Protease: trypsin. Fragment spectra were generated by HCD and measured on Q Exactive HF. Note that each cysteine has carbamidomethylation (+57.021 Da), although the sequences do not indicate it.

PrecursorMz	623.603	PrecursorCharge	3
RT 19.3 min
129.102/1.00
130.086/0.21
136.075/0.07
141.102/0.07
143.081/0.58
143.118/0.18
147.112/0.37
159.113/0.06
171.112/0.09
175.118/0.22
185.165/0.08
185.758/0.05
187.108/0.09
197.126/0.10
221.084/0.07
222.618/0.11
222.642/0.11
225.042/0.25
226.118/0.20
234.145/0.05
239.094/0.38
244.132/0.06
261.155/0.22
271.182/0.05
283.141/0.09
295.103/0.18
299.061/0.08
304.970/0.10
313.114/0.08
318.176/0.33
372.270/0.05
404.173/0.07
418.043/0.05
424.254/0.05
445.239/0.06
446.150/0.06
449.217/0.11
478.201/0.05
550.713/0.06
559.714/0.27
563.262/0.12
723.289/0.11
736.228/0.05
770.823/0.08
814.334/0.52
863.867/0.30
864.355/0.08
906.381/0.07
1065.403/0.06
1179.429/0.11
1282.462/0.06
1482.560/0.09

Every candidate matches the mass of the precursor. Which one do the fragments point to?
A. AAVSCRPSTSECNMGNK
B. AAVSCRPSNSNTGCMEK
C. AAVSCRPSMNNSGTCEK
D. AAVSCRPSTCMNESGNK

Answer: A
Matches among the b and y ions: 10 for A, 5 for B, 5 for C and 7 for D.

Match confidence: 99%
Annotation:
129.10: y1-H2O
143.08: b2
814.33: y14(2+)
147.11: y1
318.18: y3
863.87: y15(2+)
261.16: y2
130.09: y1-NH3
563.26: y5
723.29: y6
449.22: y4
770.82: y13(2+)
404.17: SCR internal
244.13: y2-NH3